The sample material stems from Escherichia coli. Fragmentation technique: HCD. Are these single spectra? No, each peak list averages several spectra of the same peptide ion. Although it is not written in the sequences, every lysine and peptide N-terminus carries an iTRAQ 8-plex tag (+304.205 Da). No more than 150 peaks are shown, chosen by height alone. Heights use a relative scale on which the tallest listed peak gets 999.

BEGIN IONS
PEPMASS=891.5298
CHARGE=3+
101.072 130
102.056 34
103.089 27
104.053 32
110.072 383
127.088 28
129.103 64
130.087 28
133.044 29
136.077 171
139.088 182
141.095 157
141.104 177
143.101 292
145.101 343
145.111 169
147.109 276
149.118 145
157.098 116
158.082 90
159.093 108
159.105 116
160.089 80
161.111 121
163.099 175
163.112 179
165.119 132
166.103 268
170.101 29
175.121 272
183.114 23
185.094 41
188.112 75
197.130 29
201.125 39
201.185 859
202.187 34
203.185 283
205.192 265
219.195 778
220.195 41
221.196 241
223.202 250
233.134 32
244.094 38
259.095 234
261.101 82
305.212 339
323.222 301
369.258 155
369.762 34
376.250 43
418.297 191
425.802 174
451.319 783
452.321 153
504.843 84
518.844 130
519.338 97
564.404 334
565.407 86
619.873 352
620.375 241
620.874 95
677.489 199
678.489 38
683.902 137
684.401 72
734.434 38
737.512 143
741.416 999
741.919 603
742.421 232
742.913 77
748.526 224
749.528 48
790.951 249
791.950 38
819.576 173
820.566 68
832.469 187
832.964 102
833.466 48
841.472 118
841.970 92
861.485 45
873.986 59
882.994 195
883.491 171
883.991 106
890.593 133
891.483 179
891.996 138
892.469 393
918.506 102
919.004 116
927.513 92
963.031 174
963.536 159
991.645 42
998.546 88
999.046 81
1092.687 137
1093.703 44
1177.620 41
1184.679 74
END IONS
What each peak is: 451.319 = y1; 564.404 = y2; 677.489 = y3; 748.526 = y4; 991.645 = y7; 1092.687 = y8; 737.512 = b1; 369.258 = b1++; 425.802 = b2++; 518.844 = b3++; 619.873 = b5++; 683.902 = b6++; 741.416 = b7++; 790.951 = b8++; 841.472 = b9++; 927.513 = b11++; 963.031 = b12++; 998.546 = b13++; 832.469 = b9-H2O++; 882.994 = b10-H2O++; 918.506 = b11-H2O++; 101.072 = imm Q; 159.093 = imm W; 305.212 = intact tag; 369.762 = b1++ iso1; 452.321 = y1 iso1; 519.338 = b3++ iso1; 565.407 = y2 iso1; 620.375 = b5++ iso1; 620.874 = b5++ iso2; 678.489 = y3 iso1; 684.401 = b6++ iso1; 741.919 = b7++ iso1; 742.421 = b7++ iso2; 742.913 = b7++ iso3; 749.528 = y4 iso1; 832.964 = b9-H2O++ iso1; 833.466 = b9-H2O++ iso2; 841.970 = b9++ iso1; 883.491 = b10-H2O++ iso1; 883.991 = b10-H2O++ iso2; 919.004 = b11-H2O++ iso1; 963.536 = b12++ iso1; 999.046 = b13++ iso1; 1093.703 = y8 iso1
Proposed sequence: KLWSDQDVTTAAALLK
Conf.: firm
Monoisotopic mass: 2671.5677 Da
Explained intensity: 47%
Backbone bonds with an ion: 13 of 15
Stretches of unproven order: S4-D5, T10-A11